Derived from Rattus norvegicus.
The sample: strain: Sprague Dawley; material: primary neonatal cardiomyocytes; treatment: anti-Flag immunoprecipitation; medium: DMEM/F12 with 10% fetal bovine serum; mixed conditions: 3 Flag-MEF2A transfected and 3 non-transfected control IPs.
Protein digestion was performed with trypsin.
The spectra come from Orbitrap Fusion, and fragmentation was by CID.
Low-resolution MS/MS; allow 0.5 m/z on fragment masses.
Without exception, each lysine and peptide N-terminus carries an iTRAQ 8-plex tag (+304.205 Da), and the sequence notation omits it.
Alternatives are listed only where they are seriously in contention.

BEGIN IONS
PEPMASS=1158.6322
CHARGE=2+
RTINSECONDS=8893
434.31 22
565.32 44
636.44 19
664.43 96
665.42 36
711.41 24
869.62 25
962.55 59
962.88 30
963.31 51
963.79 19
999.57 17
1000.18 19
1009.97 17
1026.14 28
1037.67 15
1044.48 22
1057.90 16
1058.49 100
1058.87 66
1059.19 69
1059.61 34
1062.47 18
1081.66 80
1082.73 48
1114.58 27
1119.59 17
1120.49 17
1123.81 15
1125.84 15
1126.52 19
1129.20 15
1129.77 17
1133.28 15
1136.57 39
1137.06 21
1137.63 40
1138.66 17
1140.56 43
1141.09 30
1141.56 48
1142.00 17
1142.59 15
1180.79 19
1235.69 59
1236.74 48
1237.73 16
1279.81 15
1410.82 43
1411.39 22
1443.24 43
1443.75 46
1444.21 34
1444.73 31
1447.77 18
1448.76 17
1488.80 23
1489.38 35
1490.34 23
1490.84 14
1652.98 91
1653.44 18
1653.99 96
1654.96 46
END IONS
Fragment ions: 664.43 = b3, 1652.98 = y12, 1081.66 = y7, 1235.69 = b8, 1082.73 = y7 iso1, 1236.74 = b8 iso1, 565.32 = b2, 1136.57 = b7, 665.42 = b3 iso1, 869.62 = y5, 434.31 = b1, 636.44 = a3, 1180.79 = y8, 1447.77 = b10, 1448.76 = b10 iso1, 1279.81 = y9, 1037.67 = b6
Top hit: EMVPEFVVPDLTGFK 99%
Precursor mass error: -8.6 ppm; Share of listed intensity explained: 32%; Observed mass: 2315.250 Da